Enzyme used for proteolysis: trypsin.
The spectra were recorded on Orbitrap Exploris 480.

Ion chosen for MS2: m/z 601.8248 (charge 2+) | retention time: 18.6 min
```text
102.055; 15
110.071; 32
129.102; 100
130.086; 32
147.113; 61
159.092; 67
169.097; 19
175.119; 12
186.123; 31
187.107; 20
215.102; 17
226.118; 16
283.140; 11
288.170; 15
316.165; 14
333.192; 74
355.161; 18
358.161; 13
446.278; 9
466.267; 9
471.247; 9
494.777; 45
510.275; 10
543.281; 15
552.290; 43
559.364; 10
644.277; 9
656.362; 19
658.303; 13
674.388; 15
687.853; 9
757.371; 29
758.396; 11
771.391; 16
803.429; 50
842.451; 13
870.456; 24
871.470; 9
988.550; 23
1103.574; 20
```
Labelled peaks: {"imm(E)": 102.06, "y1-H2O": 129.10, "y1-NH3": 130.09, "y1": 147.11, "imm(W)": 159.09, "int GK": 186.12, "a2": 187.11, "b2": 215.10, "y2-NH3": 316.17, "y2": 333.19, "int EDL": 358.16, "y3": 446.28, "y7 2+": 466.27, "int EDLI": 471.25, "y8 2+": 494.78, "y9-H2O 2+": 543.28, "y9 2+": 552.29, "y4": 559.36, "y5": 674.39, "b7": 757.37, "y6": 803.43, "b8": 870.46, "y8": 988.55, "y9": 1103.57}
Sequences that fit: {"VDGKEDLIWK": "very high, 99%"}
Modified residues: none
Formula: C55H87N13O17
Monoisotopic mass: 1201.6343 Da
Error: +0.6 ppm
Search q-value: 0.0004
Precursor neutral mass: 1201.635 Da
Peptide ends: one end was not made by the enzyme